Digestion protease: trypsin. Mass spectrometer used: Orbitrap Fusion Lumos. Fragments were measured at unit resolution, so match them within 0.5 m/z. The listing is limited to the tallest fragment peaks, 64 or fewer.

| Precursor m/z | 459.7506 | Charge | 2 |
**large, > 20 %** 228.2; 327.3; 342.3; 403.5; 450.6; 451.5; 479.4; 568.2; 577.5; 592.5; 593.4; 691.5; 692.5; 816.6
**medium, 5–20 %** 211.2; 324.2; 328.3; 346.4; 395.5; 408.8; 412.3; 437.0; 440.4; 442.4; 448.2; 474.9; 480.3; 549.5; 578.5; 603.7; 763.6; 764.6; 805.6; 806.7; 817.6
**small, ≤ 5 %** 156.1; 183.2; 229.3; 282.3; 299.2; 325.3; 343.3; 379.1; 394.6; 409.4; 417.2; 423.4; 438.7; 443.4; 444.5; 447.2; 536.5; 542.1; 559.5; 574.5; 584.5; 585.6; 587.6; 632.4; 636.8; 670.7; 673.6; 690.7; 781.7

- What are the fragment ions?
  342.3,y(2) +WH
479.4,y(3) +H
592.5,y(4) +L
691.5,y(5) +V
346.4,y(5)²⁺
805.6,y(6) +N
403.5,y(6)²⁺
228.2,b(2) +LN
327.3,b(3) +V
440.4,b(4) +L
577.5,b(5) +H
763.6,b(6) +W
324.2,y(2)-H2O
211.2,b(2)-NH3
423.4,b(4)-NH3
559.5,b(5)-H2O
549.5,a(5)
480.3,y(3)+i
578.5,b(5)+i
593.4,y(4)+i
692.5,y(5)+i
764.6,b(6)+i
806.7,y(6)+i

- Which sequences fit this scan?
  LNVLHWH, near certain

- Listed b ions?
  b2, b3, b4, b5 and b6.

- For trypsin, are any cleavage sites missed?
  It has none.

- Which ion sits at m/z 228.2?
  Peak m/z 228.2 -> b(2): the first 2 residues (LN), charge 1+.